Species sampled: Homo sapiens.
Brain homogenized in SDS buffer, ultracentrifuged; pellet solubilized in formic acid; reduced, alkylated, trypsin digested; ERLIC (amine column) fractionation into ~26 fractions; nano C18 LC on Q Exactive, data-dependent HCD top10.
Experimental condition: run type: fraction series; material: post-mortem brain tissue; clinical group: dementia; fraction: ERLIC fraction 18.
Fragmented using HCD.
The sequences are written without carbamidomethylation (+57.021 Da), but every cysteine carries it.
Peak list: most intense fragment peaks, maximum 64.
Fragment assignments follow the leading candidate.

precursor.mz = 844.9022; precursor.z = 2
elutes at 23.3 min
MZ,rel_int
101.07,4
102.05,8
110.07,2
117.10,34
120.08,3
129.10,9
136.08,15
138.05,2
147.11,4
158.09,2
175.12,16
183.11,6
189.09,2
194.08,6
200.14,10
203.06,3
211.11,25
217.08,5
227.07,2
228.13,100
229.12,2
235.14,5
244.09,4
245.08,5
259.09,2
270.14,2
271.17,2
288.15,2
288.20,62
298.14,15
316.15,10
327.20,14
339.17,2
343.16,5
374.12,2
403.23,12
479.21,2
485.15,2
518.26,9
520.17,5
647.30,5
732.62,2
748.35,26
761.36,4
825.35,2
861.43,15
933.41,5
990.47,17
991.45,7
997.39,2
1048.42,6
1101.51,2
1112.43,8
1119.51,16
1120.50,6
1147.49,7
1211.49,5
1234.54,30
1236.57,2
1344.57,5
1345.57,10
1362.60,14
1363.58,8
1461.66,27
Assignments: 175.12 y1 +R | 288.20 y2 +L | 403.23 y3 +D | 518.26 y4 +D | 647.30 y5 +E | 748.35 y6 +T | 861.43 y7 +I | 990.47 y8 +E | 1119.51 y9 +E | 1234.54 y10 +D | 1362.60 y11 +Q | 1461.66 y12 +V | 228.13 b2 +VQ | 327.20 b3 +V | 158.09 y1-NH3 | 271.17 y2-NH3 | 1101.51 y9-H2O | 1345.57 y11-NH3 | 211.11 b2-NH3 | 200.14 a2 | 217.08 int(DE-CO) | 227.07 int(DE-H2O) | 229.12 int(DL) | 244.09 int(QD) | 245.08 int(DE) | 259.09 int(EE) | 343.16 int(VQD) | 374.12 int(DEE) | 101.07 immonium Q | 102.05 immonium E
Proposed peptide: VQVQDEEITEDDLR 99%
Elemental formula: C69H113N19O30
Calculated monoisotopic mass: 1687.7901 Da
Precursor error: -0.1 ppm
Backbone bonds with an ion: 12 of 13
Source protein: Syntaxin-7 (STX7, O15400)
Order taken from the database: V1-Q2